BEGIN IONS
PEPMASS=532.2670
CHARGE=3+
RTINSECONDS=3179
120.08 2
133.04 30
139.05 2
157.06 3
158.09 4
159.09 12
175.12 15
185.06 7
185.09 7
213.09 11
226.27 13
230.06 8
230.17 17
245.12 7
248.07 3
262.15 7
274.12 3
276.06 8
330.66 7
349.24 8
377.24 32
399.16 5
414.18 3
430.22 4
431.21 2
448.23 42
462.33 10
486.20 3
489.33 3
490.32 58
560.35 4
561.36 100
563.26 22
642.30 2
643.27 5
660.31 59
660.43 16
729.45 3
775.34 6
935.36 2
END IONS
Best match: [+229.1629]-FLAVC[+57.0215]DPDWSR
Probability: 99%
Mods: a TMT 6/10/11-plex tag on the N-terminus and carbamidomethylation on C5
Chemical formula: C69[13C]4H108N17[15N]O20S
Theoretical neutral mass: 1593.7813 Da
Mass error: -1.3 ppm
Share of listed intensity explained: 92%
Bond coverage: 10 of 10
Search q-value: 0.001
Protein match: Phospholipid phosphatase 2 (PLPP2, O43688)
Protein's organism: Homo sapiens
Order not fixed by the main ion series: none
Peak labels: 120.08: imm F | 133.04: imm C(cam) | 158.09: y1-17 | 159.09: imm W | 175.12: y1 | 185.09: int(DP-28) | 213.09: int(DP) | 230.17: intact tag | 245.12: y2-17 | 248.07: int(C[+57.0215]D-28) | 262.15: y2 | 274.12: int(WS) | 276.06: int(C[+57.0215]D) | 330.66: y5^2+ | 349.24: a1 | 377.24: b1 | 399.16: int(PDW) | 430.22: y3-18 | 431.21: y3-17 | 448.23: y3 | 462.33: a2 | 486.20: int(PDWS) | 490.32: b2 | 561.36: b3 | 563.26: y4 | 642.30: y5-18 | 643.27: y5-17 | 660.31: y5 | 660.43: b4 | 775.34: y6 | 935.36: y7

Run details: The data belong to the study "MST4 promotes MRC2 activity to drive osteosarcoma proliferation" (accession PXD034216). Sampled organism(s): Homo sapiens. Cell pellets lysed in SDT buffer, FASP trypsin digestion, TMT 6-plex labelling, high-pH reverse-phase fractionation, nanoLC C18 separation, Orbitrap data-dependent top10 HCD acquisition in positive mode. Sample conditions: strain: SaOS-2; material: osteosarcoma cells; tmt mix: MST4 overexpression and empty vector control, three replicates each. The enzyme used for digestion was trypsin. Data were collected with HCD fragmentation on Orbitrap Fusion.